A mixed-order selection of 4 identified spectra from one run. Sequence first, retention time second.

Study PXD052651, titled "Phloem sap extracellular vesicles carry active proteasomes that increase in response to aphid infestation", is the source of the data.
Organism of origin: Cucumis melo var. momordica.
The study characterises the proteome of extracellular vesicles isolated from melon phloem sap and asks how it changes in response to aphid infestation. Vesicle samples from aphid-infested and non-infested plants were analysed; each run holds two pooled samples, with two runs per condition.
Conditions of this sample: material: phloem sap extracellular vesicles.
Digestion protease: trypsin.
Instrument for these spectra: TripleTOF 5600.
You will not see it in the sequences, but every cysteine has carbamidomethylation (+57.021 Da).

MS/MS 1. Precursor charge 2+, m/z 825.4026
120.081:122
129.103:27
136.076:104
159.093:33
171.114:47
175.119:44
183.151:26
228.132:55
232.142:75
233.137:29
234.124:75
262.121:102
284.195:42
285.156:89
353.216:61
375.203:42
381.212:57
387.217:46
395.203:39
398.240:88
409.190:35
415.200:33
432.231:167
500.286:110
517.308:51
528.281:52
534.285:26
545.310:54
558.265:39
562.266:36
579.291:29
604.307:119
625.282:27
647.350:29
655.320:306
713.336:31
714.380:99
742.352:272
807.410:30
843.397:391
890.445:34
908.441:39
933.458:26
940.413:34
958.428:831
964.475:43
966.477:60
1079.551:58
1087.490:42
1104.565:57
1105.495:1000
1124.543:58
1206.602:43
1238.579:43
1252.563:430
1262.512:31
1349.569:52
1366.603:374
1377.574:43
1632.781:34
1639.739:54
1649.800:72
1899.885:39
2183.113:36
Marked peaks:
y1: 175.119
y2: 232.142
y3: 395.203
y4: 558.265
y5: 655.320
y6: 742.352
y7: 843.397
y8: 958.428
y9: 1105.495
y10: 1252.563
y11: 1366.603
b2: 171.114
b3: 284.195
b4: 398.240
b5: 545.310
b7: 807.410
b8: 908.441
y8-H2O: 940.413
y9-H2O: 1087.490
y11-NH3: 1349.569
b4-NH3: 381.212
b5-NH3: 528.281
b8-H2O: 890.445
b11-NH3: 1238.579
p: 1649.800
int(IN): 228.132
int(NF-CO): 234.124
int(NF): 262.121
int(GIN): 285.156
int(INF): 375.203
int(NFF): 409.190
imm. F: 120.081
imm. Y: 136.076
Peptide candidates:
  LGINFFDTSPYYGR, 99%
Recorded at 39.7 min

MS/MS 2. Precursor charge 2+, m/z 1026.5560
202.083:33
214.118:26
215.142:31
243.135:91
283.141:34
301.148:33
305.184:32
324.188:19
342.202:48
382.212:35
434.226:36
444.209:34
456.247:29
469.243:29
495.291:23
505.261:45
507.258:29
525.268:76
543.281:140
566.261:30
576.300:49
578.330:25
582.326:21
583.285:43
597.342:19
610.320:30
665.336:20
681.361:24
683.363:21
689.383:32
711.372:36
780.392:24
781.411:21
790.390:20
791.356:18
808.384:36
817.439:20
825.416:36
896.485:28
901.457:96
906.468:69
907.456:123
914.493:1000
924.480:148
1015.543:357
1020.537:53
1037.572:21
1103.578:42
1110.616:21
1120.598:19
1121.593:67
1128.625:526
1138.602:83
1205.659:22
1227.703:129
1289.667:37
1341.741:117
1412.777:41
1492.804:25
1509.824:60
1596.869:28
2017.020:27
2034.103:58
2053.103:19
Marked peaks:
y3: 305.184
y4: 434.226
y5: 505.261
y6: 576.300
y7: 689.383
y9: 817.439
y10: 914.493
y11: 1015.543
y12: 1128.625
y13: 1227.703
y14: 1341.741
y15: 1412.777
y16: 1509.824
y17: 1596.869
b2: 243.135
b3: 342.202
b4: 456.247
b5: 543.281
b7: 711.372
b8: 825.416
b9: 924.480
b10: 1037.572
b11: 1138.602
y10-H2O: 896.485
y12-H2O: 1110.616
y16-NH3: 1492.804
b3-H2O: 324.188
b5-H2O: 525.268
b8-NH3: 808.384
b9-H2O: 906.468
b9-NH3: 907.456
b10-NH3: 1020.537
b11-H2O: 1120.598
b11-NH3: 1121.593
a2: 215.142
int(NS): 202.083
int(VN): 214.118
int(PAN): 283.141
int(PANV): 382.212
int(PANVL): 495.291
Peptide candidates:
  ELVNSPANVLTPGALAAEASK, 99%
Recorded at 35.5 min

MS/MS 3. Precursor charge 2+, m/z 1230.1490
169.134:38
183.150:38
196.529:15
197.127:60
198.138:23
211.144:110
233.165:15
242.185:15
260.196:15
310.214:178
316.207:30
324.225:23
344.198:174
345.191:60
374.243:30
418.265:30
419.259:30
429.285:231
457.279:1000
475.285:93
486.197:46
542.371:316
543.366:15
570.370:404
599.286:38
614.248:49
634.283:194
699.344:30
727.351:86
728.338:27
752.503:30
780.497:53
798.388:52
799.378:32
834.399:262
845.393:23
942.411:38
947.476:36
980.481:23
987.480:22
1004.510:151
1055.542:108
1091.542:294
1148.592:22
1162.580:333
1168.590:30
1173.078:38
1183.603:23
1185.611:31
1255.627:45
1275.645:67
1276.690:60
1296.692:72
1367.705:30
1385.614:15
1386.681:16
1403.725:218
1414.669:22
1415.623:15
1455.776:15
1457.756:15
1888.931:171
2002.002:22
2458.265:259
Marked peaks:
y2: 260.196
y4: 418.265
y5: 475.285
y13: 1276.690
b2: 211.144
b3: 310.214
b4: 457.279
b5: 570.370
b7: 780.497
b9: 1055.542
b10: 1183.603
b11: 1296.692
y2-H2O: 242.185
a2: 183.150
a4: 429.285
a5: 542.371
a7: 752.503
int(LPL): 324.225
int(PVF): 344.198
int(PLCD): 486.197
Peptide candidates:
  LPVFLPLCDQLASGISLCGGTIK, 98%
Recorded at 48.4 min

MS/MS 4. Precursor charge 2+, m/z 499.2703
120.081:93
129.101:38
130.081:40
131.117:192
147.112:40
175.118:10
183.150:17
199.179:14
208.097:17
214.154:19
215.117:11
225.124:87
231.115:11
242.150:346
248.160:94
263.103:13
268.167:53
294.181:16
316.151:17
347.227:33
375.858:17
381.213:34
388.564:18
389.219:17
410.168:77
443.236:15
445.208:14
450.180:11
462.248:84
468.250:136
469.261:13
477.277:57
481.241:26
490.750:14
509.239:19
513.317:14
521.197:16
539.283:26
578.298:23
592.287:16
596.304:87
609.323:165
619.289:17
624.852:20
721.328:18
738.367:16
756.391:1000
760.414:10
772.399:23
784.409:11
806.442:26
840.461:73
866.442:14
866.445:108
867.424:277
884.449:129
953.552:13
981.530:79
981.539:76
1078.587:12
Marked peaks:
y1: 147.112
y2: 248.160
y3: 347.227
y4: 462.248
y5: 609.323
y6: 756.391
y7: 884.449
b2: 242.150
b3: 389.219
y1-H2O: 129.101
y5-NH3: 592.287
y7-H2O: 866.442
y7-NH3: 867.424
b2-NH3: 225.124
a2: 214.154
p-NH3²⁺: 490.750
int(FD): 263.103
int(DVT): 316.151
int(FFD): 410.168
int(FFDV): 509.239
imm. F: 120.081
Peptide candidates:
  LQFFDVTK, 99%
Recorded at 32.7 min